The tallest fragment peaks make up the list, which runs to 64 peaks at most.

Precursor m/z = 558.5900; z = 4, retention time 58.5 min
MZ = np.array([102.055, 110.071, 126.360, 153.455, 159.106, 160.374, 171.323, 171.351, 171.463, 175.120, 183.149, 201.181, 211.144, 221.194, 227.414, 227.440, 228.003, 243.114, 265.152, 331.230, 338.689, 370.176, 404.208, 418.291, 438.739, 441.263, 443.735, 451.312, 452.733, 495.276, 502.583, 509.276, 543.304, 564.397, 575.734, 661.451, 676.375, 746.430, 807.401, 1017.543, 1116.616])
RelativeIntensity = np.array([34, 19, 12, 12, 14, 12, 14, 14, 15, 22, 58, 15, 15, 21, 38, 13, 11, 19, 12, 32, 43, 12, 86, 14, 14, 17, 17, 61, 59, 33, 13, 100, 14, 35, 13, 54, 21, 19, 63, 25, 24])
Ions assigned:
mz,ion
102.055,E immonium
110.071,H immonium
183.149,int(PI-CO)
211.144,int(PI)
265.152,b2^2+
331.230,y3^2+
338.689,b3^2+
404.208,b4^2+
443.735,b5-H2O^2+
451.312,y1
452.733,b5^2+
509.276,b6^2+
564.397,y2
661.451,y3
676.375,b3
807.401,b4
1017.543,b6
1116.616,b7
Best candidate: [+304.2054]-HSFMPIVLELVPLK[+304.2054], probability 0.99
PTMs: an iTRAQ 8-plex tag on the N-terminus and an iTRAQ 8-plex tag on K14 | Calculated monoisotopic mass: 2230.3373 Da | Measured neutral mass: 2230.331 Da

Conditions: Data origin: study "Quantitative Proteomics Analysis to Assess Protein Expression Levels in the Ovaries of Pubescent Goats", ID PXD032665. The sample was prepared from Capra hircus. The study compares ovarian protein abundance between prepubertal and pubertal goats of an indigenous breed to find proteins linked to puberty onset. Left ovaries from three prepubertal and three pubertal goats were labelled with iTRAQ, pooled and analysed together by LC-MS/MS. Conditions of this sample: strain: Anhui white goat; material: ovary; itraq mix: prepubertal and pubertal ovaries. Cleaved with trypsin. The peptides were measured on Q Exactive HF.